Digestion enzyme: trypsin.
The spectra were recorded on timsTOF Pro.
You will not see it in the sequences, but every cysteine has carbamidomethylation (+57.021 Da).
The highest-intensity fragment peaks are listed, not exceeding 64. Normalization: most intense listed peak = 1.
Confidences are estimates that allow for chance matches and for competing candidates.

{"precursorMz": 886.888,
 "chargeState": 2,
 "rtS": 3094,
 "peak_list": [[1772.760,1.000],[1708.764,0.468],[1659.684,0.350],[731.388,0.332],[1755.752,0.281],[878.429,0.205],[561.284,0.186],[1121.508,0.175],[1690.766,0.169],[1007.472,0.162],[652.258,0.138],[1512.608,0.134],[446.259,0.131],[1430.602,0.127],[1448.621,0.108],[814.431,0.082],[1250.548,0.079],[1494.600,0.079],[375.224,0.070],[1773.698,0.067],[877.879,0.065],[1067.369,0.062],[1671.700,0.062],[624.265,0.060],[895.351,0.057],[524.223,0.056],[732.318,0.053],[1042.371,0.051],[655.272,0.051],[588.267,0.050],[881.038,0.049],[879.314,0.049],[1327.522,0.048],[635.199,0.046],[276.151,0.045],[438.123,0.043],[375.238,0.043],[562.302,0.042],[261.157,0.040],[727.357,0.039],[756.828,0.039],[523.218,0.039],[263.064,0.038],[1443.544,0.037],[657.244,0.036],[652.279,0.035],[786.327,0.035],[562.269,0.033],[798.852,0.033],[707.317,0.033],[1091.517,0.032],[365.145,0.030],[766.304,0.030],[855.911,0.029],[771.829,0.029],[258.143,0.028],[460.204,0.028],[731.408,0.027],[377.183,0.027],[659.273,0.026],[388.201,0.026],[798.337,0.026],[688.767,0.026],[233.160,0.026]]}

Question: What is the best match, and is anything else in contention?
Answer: {"LFDM[Oxidation]ENEM[Oxidation]GIDAVEK": "firm, 99%"}

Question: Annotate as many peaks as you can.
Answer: y2 = 276.151, y3 = 375.224, y4 = 446.259, y5 = 561.284, y7 = 731.388, y8 = 878.429, y9 = 1007.472, y10 = 1121.508, y11 = 1250.548, y13 = 1512.608, y14 = 1659.684, b2 = 261.157, b4 = 523.218, b5 = 652.258, b6 = 766.304, b7 = 895.351, b8 = 1042.371, b11 = 1327.522, y2-H2O = 258.143, y8-CH4SO = 814.431, y13-CH4SO = 1448.621, y13-H2O = 1494.600, b5-CH4SO = 588.267, a2 = 233.160, a5 = 624.265, p-H2O++ = 877.879, p = 1772.760

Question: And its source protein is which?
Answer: Complement C4B (Chido/Rodgers blood group) (c4b, A0A8D0CMF4, Sander lucioperca), residues 900 to 914.

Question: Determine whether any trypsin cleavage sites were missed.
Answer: Zero.

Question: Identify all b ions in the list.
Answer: b2, b4, b5, b6, b7, b8 and b11.